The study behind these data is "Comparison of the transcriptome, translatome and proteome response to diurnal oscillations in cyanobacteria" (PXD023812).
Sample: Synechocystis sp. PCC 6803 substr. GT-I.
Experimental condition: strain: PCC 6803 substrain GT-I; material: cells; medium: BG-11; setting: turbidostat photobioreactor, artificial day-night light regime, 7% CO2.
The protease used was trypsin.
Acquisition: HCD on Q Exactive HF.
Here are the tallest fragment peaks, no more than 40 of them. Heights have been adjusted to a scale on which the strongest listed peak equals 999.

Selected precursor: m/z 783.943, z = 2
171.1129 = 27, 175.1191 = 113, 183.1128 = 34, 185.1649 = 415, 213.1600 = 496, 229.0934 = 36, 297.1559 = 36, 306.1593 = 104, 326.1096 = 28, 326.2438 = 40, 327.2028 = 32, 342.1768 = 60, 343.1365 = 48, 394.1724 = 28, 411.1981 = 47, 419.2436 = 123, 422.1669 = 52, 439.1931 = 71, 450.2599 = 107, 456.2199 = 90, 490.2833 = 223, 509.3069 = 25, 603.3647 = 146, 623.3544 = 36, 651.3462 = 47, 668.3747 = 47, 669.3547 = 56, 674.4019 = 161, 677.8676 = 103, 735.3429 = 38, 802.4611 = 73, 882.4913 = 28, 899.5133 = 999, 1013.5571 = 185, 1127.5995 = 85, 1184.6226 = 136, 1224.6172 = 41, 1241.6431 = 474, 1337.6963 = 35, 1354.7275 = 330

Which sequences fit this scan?
  IVLGGNNPQALALMR	confident, 99%

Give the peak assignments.
y1+ at 175.1191; y2+ at 306.1593; y3+ at 419.2436; y4+ at 490.2833; y5+ at 603.3647; y6+ at 674.4019; y7+ at 802.4611; y8+ at 899.5133; y8++ at 450.2599; y9+ at 1013.5571; y10+ at 1127.5995; y11+ at 1184.6226; y12+ at 1241.6431; y13+ at 1354.7275; y13++ at 677.8676; b2+ at 213.1600; b3+ at 326.2438; b7+ at 668.3747; y8-NH3+ at 882.4913; y12-NH3+ at 1224.6172; y13-NH3+ at 1337.6963; y13-NH3++ at 669.3547; b7-NH3+ at 651.3462; a2+ at 185.1649; internal-LG at 171.1129; internal-NN at 229.0934; internal-PQA at 297.1559; internal-VLGG at 327.2028; internal-LGGN at 342.1768; internal-GGNN at 343.1365; internal-NPQA at 411.1981

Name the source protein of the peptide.
UDP-glucose 6-dehydrogenase (slr1299, P72834), residues 178 to 192.

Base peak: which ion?
It is y8+ at m/z 899.5133: the last 8 residues (PQALALMR), charge 1+.

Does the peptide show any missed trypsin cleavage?
No, none.